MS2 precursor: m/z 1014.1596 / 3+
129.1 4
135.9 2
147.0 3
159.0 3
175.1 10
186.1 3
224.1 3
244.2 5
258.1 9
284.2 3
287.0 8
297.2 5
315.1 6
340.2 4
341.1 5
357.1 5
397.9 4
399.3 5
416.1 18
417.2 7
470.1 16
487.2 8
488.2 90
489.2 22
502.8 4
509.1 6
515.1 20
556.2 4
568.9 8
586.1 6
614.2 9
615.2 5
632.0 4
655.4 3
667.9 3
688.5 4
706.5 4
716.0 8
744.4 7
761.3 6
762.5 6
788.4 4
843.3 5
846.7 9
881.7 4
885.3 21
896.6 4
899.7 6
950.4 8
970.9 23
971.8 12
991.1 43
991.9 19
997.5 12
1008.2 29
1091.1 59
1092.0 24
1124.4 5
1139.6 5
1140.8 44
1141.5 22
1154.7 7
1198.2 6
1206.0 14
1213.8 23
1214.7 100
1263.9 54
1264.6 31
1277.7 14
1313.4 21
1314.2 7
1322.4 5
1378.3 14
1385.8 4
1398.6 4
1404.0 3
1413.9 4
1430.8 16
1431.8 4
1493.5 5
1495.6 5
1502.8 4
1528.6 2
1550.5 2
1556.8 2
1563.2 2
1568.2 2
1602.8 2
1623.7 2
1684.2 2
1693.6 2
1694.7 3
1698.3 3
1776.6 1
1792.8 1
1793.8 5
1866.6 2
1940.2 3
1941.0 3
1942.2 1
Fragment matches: 135.9 = imm. Y, 159.0 = b2, 175.1 = y1, 258.1 = b5 2+, 287.0 = b3, 416.1 = b4, 417.2 = b4 isotope, 470.1 = y4-H2O, 487.2 = a5, 488.2 = y4, 489.2 = y4 isotope, 515.1 = b5, 614.2 = b6, 744.4 = b7-NH3, 761.3 = b7, 843.3 = b8-NH3, 885.3 = y14 2+, 991.1 = y16 2+, 1008.2 = parent-H2O 3+, 1091.1 = y18 2+, 1139.6 = b11-H2O, 1140.8 = y19 2+, 1213.8 = y20 2+, 1263.9 = y21 2+, 1313.4 = y22 2+
Best hit: TGQEVVFVAEPDNKNTYRFELDPSER (confidence 0.99)
Chemical formula: C133H202N36O46 | Precursor mass error: -0.1 ppm | Bond coverage: 11 of 25 | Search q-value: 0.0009 | Residues the ladder does not order: T1-G2, A9-E10, P11-D12, N13-D22, P23-E25

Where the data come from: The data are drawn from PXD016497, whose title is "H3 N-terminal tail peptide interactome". Sample organism: Xenopus laevis. Cleaved with trypsin. Acquired on Orbitrap Fusion with HCD. Fragment masses are of low resolution, good to about 0.5 m/z.